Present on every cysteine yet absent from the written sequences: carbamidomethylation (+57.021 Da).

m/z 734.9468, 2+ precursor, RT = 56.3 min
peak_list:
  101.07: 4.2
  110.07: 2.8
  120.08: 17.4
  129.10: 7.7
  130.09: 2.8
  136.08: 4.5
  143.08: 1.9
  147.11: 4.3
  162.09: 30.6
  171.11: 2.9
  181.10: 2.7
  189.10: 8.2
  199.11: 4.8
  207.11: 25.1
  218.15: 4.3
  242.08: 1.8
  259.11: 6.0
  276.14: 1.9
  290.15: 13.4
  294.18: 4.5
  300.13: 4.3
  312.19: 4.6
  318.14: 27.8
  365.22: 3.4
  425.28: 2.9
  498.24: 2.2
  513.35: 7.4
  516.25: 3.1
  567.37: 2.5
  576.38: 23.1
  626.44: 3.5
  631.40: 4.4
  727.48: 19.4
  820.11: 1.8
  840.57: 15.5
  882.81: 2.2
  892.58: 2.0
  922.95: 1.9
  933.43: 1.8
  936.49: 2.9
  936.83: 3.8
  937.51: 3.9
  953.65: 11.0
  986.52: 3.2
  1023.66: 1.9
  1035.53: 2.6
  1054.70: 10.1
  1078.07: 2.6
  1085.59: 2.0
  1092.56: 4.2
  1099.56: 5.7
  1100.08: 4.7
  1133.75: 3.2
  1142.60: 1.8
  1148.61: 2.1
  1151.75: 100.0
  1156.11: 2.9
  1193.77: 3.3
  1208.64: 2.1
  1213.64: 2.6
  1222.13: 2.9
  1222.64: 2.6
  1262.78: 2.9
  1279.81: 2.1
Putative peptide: (+42.01)-FQPTLLTLPRIK (99%)
Mods: acetylation on the N-terminus; Elemental formula: C70H117N17O17; Theoretical neutral mass: 1467.8813 Da; Matched intensity: 72%; From protein: Plasma protease C1 inhibitor (SERPING1, P05155)
Matched peaks: 101.07: imm. Q, 120.08: imm. F, 129.10: y(1)-H2O, 130.09: y(1)-NH3, 147.11: y(1), 162.09: a(1), 171.11: internal PT-CO, 181.10: internal PT-H2O, 199.11: internal PT, 290.15: a(2), 294.18: internal PTL-H2O, 300.13: b(2)-H2O, 312.19: internal PTL, 318.14: b(2), 425.28: internal PTLL, 498.24: b(4)-H2O, 513.35: y(4), 516.25: b(4), 567.37: y(10)-H2O²⁺, 576.38: y(10)²⁺, 626.44: y(5), 631.40: y(11)-H2O²⁺, 727.48: y(6), 840.57: y(7), 953.65: y(8), 1054.70: y(9), 1151.75: y(10), 1262.78: y(11)-NH3, 1279.81: y(11)

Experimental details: Sample: Homo sapiens. Proteins were subjected to digestion with trypsin. Acquired with HCD fragmentation.